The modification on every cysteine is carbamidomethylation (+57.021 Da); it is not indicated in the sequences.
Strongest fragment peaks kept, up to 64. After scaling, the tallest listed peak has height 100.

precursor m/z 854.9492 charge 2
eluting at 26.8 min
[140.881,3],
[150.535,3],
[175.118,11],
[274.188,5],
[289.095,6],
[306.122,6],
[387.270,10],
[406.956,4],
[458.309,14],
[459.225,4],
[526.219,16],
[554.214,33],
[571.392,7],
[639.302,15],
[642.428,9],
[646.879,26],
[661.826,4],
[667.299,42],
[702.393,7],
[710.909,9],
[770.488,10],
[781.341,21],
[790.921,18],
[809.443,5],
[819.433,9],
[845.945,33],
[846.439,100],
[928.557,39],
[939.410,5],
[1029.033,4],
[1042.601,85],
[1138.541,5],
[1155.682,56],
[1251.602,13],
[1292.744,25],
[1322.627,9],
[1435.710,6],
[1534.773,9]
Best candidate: AGCQHLNGTQALALVR 99%
Elemental formula: C71H121N25O22S | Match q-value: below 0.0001
Labelled peaks:
175.118,y1
274.188,y2
289.095,b3
387.270,y3
458.309,y4
526.219,a5
554.214,b5
571.392,y5
639.302,a6
642.428,y6
646.879,y12(2+)
667.299,b6
702.393,y13-NH3(2+)
710.909,y13(2+)
770.488,y7
781.341,b7
790.921,y14(2+)
819.433,y15(2+)
845.945,p-H2O(2+)
846.439,p-NH3(2+)
928.557,y9
939.410,b9
1042.601,y10
1155.682,y11
1292.744,y12
1322.627,b13
1435.710,b14
1534.773,b15

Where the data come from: Origin (species): Ferrimicrobium acidiphilum DSM 19497. Sample details: strain: DSM 19497; material: cells. Enzyme used for proteolysis: trypsin. Acquisition details: instrument Orbitrap Fusion, fragmentation HCD.